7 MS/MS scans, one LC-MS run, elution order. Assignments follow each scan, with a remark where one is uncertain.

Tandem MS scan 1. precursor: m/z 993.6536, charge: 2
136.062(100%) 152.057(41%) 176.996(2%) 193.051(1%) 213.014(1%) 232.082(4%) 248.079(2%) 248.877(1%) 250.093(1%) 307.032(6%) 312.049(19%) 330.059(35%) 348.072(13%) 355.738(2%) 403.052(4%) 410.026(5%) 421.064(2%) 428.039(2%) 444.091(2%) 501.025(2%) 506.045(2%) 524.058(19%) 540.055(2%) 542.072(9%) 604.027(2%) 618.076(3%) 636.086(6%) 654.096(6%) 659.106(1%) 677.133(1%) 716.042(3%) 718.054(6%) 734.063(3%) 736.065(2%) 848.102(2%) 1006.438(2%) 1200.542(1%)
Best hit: unassigned

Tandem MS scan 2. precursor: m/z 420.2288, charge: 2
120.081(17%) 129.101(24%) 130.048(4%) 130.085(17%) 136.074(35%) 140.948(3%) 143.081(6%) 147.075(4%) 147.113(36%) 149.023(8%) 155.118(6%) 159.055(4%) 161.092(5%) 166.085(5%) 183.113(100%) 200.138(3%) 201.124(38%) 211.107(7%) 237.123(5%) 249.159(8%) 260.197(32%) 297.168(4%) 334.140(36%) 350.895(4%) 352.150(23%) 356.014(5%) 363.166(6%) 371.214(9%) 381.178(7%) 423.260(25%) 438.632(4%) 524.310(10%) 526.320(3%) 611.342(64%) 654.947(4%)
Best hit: EVSTYIK (fairly high)
Calculated monoisotopic mass: 838.4436 Da
Intensity explained: 61%
Annotated peaks:
mz,ion
129.10,y1-H2O+
130.09,y1-NH3+
136.07,immonium Y
147.11,y1+
201.12,a2+
211.11,b2-H2O+
260.20,y2+
297.17,y5-H2O++
334.14,int(STY-H2O)
352.15,int(STY)
423.26,y3+
524.31,y4+
611.34,y5+

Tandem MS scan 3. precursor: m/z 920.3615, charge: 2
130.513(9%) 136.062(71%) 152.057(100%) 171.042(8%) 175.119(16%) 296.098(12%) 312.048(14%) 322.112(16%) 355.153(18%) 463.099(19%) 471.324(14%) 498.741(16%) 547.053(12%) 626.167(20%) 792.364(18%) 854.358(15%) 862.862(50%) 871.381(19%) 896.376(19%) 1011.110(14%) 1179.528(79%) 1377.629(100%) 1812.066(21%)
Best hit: no confident match

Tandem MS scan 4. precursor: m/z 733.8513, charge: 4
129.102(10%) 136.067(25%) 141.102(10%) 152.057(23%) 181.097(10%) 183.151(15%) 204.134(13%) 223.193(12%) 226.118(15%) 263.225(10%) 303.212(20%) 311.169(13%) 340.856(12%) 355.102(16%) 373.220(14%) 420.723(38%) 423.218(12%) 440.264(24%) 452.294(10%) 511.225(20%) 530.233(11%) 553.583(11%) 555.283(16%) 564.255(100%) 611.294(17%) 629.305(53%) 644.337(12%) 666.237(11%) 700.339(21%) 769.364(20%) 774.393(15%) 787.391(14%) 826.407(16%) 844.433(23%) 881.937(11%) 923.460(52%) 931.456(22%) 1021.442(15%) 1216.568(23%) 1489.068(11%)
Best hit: HGGSPQPLATTPLSQEPVNPPSEAS[Phospho]PTR (low); else HGGSPQPLATTPLSQEPVNPPS[Phospho]EASPTR (very low)
The peaks do not settle the modification site.
Annotated peaks for the leading candidate:
mz,ion
373.22,y3+
423.22,b9++
511.23,y9++
555.28,int(PLSQE)
564.26,b6+
774.39,b8+
826.41,y8-H3PO4+
923.46,y9-H3PO4+
1021.44,y9+

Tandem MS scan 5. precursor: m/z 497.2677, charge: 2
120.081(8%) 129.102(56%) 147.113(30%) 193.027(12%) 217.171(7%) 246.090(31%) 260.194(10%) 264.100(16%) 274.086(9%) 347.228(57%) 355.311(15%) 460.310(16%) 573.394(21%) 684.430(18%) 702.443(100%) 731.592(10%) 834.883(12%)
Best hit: KM[Oxidation]IEESLK (medium)
Annotated peaks:
mz,ion
129.10,y1-H2O+
147.11,y1+
260.19,y2+
347.23,y3+

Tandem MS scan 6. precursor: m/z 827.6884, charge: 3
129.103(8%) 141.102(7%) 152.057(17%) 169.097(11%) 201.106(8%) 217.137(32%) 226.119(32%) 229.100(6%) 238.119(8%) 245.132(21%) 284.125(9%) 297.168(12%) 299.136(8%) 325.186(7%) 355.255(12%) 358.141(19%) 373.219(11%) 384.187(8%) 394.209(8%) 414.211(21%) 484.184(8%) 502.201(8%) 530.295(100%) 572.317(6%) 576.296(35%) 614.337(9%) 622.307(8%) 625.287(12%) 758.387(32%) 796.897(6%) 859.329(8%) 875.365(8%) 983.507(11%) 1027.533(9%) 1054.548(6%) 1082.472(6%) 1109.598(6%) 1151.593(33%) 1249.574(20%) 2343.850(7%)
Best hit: not identified

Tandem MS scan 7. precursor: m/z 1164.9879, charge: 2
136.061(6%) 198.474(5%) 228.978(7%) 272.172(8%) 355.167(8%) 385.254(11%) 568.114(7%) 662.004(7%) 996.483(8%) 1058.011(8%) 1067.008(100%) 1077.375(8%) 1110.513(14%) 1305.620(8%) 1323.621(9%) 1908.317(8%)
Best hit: [Gln->pyro-Glu]-QPSS[Phospho]KMEEPGPRFS[Phospho]QDLPR (very low); else [Gln->pyro-Glu]-QPS[Phospho]SKMEEPGPRFS[Phospho]QDLPR (very low); else [Gln->pyro-Glu]-QPS[Phospho]S[Phospho]KMEEPGPRFSQDLPR (very low)
The peaks do not settle the modification site.
Annotated peaks for the leading candidate:
mz,ion
272.17,y2+
385.25,y3+
1077.38,b9+

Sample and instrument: The analysed material came from Homo sapiens. Conditions of this sample: strain: Nalm-6; material: leukaemia cells isolated from co-culture; health: acute lymphoblastic leukaemia; medium: RPMI 1640 with 10% FBS; extract: phosphopeptides (TiO2 enrichment). The digesting enzyme was trypsin. Run on Q Exactive.